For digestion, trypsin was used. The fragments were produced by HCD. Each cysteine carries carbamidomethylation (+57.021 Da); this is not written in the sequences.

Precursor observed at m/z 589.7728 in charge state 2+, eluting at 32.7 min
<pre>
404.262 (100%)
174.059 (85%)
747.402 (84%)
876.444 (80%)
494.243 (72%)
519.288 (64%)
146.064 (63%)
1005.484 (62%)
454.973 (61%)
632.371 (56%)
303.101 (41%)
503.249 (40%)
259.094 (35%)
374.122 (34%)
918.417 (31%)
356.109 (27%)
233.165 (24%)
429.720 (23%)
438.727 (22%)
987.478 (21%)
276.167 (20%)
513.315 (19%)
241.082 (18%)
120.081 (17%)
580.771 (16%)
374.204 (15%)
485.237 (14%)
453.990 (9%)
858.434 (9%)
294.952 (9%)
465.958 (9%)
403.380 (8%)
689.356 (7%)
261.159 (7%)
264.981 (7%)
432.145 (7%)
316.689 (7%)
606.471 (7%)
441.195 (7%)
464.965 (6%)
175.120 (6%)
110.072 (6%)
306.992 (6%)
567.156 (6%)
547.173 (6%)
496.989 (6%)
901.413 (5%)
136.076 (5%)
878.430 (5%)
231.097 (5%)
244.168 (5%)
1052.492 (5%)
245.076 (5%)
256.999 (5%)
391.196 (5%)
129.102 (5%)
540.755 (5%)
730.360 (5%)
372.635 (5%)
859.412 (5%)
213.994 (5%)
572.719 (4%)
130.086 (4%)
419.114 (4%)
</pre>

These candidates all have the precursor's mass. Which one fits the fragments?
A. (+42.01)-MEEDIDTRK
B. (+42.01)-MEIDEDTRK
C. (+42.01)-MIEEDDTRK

A: (+42.01)-MEEDIDTRK.

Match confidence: 0.99
Fragment matches: 404.262 (y(3)), 174.059 (b(1)), 747.402 (y(6)), 876.444 (y(7)), 494.243 (y(8)-H2O++), 519.288 (y(4)), 146.064 (a(1)), 1005.484 (y(8)), 632.371 (y(5)), 303.101 (b(2)), 503.249 (y(8)++), 259.094 (EE internal), 374.122 (EED internal), 356.109 (EED-H2O internal), 429.720 (y(7)-H2O++), 438.727 (y(7)++), 987.478 (y(8)-H2O), 241.082 (EE-H2O internal), 580.771 (p-H2O++), 374.204 (y(6)++), 858.434 (y(7)-H2O), 432.145 (b(3)), 316.689 (y(5)++), 547.173 (b(4)), 231.097 (EE-CO internal), 245.076 (ED internal), 129.102 (y(1)-H2O), 859.412 (y(7)-NH3), 130.086 (y(1)-NH3)